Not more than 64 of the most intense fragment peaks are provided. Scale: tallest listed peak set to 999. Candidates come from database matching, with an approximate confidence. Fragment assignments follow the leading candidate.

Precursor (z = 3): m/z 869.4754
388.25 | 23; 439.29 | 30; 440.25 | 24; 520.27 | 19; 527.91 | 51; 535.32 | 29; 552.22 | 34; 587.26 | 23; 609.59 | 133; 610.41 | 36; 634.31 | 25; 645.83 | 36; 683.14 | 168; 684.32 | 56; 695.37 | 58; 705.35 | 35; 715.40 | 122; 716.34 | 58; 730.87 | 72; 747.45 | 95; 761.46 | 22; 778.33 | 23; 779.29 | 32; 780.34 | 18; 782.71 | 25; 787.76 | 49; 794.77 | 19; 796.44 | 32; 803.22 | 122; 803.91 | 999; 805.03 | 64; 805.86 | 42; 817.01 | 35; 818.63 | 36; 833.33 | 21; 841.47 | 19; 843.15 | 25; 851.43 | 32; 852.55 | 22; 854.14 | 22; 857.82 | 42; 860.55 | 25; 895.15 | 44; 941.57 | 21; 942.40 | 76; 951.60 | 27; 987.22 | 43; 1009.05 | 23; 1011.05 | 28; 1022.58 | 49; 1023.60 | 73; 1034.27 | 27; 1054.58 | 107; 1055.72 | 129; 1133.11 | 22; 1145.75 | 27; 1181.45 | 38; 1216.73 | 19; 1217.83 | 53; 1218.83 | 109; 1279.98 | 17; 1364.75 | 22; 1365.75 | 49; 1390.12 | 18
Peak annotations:
* 388.25 = y4
* 535.32 = y5
* 609.59 = y12 2+
* 634.31 = y6
* 695.37 = b11 2+
* 705.35 = y7
* 730.87 = b12 2+
* 818.63 = y8
* 851.43 = b14 2+
* 895.15 = b15 2+
* 951.60 = b16 2+
* 987.22 = b17 2+
* 1145.75 = b20 2+
* 1217.83 = y12
First choice: (+229.16)-LTYESPEVAAVALQSIAVM(+15.99)AAAR, 90%
Mods: a TMT 6/10/11-plex tag on the N-terminus and oxidation on M19
Calculated mass: 2605.3988 Da
Precursor mass error: +2.1 ppm
Explained intensity: 16%
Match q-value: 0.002
Species: Paratrimastix pyriformis
Order taken from the database: L1-V11, L13-Q14, A21-R23

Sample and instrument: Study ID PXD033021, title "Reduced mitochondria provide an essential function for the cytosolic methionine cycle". Taxonomy: Paratrimastix pyriformis. Sample conditions: material: cells; tmt channels: differential centrifugation subcellular fractions (LOPIT). Protease: trypsin. Mass spectrometer Orbitrap Fusion, fragmentation CID. MS2 resolution: low (0.5 m/z tolerance).